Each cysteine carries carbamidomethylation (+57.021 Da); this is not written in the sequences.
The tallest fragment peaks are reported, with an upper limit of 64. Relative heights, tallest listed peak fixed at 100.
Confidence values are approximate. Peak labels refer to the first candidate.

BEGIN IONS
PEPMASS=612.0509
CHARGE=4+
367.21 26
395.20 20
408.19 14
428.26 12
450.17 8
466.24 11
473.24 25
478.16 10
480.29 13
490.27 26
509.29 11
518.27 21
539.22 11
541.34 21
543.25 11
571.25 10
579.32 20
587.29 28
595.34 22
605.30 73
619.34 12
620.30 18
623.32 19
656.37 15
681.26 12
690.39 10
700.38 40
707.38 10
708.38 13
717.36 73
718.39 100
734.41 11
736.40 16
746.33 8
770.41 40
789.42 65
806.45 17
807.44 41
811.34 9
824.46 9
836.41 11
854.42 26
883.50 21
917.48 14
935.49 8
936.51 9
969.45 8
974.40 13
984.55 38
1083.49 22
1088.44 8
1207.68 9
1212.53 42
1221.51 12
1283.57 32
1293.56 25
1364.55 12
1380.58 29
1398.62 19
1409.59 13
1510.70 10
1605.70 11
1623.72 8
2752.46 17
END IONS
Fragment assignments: 718.39 (b7-18), 717.36 (y5), 605.30 (b6-18), 789.42 (b8-18), 1212.53 (y9), 807.44 (b8), 1283.57 (y10), 1380.58 (y11-17), 854.42 (y6), 473.24 (y3), 1083.49 (y8), 518.27 (b5-18), 623.32 (b6), 620.30 (y4), 736.40 (b7), 917.48 (b9-18), 1510.70 (y12), 571.25 (internal PFYY), 969.45 (y7), 935.49 (b9)
Likeliest peptide: EVLGHSIAQLNAENDHPFYYK
How sure: 99%
Lower-ranked matches: none
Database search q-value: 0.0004 | Source protein: Kininogen-1 (Kng1, O08677) | Residues: 279-299 | Precursor neutral mass: 2444.174 Da | Residues whose order the peaks leave open: E1-S6, L10-N11, Y19-K21

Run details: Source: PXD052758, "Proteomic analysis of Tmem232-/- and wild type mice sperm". The sample was taken from Mus musculus. The sample: material: sperm from caudal epididymis; time: 8 weeks old; multiplexed genotypes: Tmem232 knockout and wild type. The proteins had been digested by trypsin. Spectrometer: timsTOF Pro. Multiply charged fragments may be listed at their singly charged m/z, since the data were charge-deconvoluted.